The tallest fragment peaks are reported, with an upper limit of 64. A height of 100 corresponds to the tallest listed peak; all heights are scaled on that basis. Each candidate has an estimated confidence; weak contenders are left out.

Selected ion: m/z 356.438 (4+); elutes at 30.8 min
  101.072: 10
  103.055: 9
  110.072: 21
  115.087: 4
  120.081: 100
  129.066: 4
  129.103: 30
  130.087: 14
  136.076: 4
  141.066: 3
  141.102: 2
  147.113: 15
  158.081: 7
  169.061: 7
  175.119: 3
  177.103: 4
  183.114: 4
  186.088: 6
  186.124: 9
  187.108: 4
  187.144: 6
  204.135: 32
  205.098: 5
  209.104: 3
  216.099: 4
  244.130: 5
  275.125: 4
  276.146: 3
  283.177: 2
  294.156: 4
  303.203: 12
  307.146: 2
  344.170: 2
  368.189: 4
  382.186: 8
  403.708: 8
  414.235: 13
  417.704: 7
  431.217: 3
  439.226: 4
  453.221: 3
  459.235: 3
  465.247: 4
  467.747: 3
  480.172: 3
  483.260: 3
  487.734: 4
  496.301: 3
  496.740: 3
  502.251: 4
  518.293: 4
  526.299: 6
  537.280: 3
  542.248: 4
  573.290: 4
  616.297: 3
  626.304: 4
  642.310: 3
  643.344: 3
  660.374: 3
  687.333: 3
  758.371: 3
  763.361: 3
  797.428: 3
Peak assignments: y1 +K 147.11; y2 +G 204.14; y3 +V 303.20; y5 +SQ 518.29; y7 +AA 660.37; y8 +H 797.43; y9²⁺ +H 467.75; b2 +FG 205.10; b6 626.30; b7 +H 763.36; b7²⁺ 382.19; b8²⁺ +A 417.70; b9²⁺ +A 453.22; b10²⁺ +S 496.74; y1-H2O 129.10; y1-NH3 130.09; y2-H2O 186.12; y2-NH3 187.11; y4-NH3 414.24; y7-NH3 643.34; y9-NH3²⁺ 459.24; y11-NH3²⁺ 537.28; b10-H2O²⁺ 487.73; a2 177.10; GQ internal 186.09; HA internal 209.10; SQ internal 216.10; HH internal 275.13; GVH internal 294.16; GVHH internal 431.22; imm. Q 101.07; imm. H 110.07; imm. F 120.08
Interpretation: FGQGVHHAASQVGK (confidence 99%)
Theoretical neutral mass: 1421.7164 Da; Stretches of unproven order: F1-G2, Q3-V5

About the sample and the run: Species of origin: Homo sapiens. The sample was digested using trypsin. The fragments were produced by HCD.